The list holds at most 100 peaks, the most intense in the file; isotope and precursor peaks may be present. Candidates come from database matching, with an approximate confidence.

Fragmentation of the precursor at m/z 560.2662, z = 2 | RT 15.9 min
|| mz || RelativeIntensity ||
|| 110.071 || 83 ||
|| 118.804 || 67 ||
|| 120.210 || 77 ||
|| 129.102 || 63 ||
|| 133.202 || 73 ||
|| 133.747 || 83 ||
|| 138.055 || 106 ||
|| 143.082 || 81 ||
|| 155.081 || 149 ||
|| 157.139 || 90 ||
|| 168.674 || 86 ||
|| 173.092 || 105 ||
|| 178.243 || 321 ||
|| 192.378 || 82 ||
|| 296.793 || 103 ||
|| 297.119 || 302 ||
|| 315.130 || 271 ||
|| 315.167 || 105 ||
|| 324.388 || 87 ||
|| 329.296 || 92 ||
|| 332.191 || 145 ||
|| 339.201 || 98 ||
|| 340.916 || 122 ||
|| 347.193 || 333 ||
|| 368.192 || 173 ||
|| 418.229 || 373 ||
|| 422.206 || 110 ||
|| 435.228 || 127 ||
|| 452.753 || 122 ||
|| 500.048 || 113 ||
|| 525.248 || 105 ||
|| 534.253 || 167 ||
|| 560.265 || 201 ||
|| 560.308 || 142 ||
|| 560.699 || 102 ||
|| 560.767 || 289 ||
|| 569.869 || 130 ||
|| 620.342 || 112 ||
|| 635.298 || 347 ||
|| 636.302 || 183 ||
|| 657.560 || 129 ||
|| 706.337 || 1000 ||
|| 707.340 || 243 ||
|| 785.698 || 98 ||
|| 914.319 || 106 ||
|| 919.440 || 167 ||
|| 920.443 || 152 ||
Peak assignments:
y3 +QGK	332.19
y5 +SD	534.25
y6 +T	635.30
y7 +A	706.34
y9 +NV	919.44
b3 +EAN	315.13
y1-H2O	129.10
y3-NH3	315.17
b3-H2O	297.12
a2	173.09
precursor^2+	560.27
y6 isotope	636.30
y7 isotope	707.34
y9 isotope	920.44
Match: EANVATSDQGK (high, 99%)
Modifications: none
Formula: C44H74N14O20
Calculated mass: 1118.5204 Da
Precursor mass error: -2.3 ppm
Matched intensity: 44%
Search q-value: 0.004
Precursor neutral mass: 1118.518 Da
Order not fixed by the main ion series: E1-A2, S7-D8, Q9-K11

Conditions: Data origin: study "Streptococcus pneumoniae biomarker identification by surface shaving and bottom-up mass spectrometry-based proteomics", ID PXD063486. The analysed material came from Streptococcus pneumoniae. Enzyme: trypsin.